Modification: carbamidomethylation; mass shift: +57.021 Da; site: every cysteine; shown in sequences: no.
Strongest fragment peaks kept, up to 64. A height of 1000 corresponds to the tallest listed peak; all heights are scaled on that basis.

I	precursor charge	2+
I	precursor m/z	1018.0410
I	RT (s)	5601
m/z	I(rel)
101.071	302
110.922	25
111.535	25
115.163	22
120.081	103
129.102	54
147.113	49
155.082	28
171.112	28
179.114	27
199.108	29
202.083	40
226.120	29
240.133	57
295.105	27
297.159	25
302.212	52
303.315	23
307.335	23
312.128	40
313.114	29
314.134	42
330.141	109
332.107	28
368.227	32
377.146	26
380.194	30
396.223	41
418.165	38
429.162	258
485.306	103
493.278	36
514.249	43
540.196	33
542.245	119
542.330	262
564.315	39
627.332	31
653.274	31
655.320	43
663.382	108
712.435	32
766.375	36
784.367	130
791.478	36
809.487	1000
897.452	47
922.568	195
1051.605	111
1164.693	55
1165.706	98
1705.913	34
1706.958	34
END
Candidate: NSQPTDDLLEIPGIGPAAVK
Confidence in the match: very high
Modifications: none
Matched intensity: 71%
Bond coverage: 10 of 19
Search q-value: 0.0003
Source protein: Uncharacterized protein (PTTT1_LOCUS230, A0A8J9RYJ4)
Protein positions: 6-25
Organism: Phaeodactylum tricornutum
Neutral mass: 2034.067 Da
Order taken from the database: N1-S2, P4-L8, G13-I14, P16-V19
Ions assigned:
y9 809.487
immonium Q 101.071
y6 542.330
int. PTDD 429.162
y10 922.568
int. PTDDL 542.245
y11 1051.605
b3 330.141
y5 485.306
int. PAA 240.133
y12 1164.693
y1-H2O 129.102
y1 147.113
int. PTD 314.134
b3-H2O 312.128
b2 202.083
int. PGIGPA 493.278
y17 1705.913
y8 712.435
int. QP 226.120
b3-NH3 313.114
int. PT 199.108
int. TDD 332.107
int. GI 171.112
int. PG 155.082

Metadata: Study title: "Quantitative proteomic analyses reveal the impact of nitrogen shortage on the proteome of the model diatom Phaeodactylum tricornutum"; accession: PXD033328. In terms of species, the sample is from Phaeodactylum tricornutum. Digestion was done with trypsin. The measurements used Q Exactive HF as the mass spectrometer and HCD for fragmentation.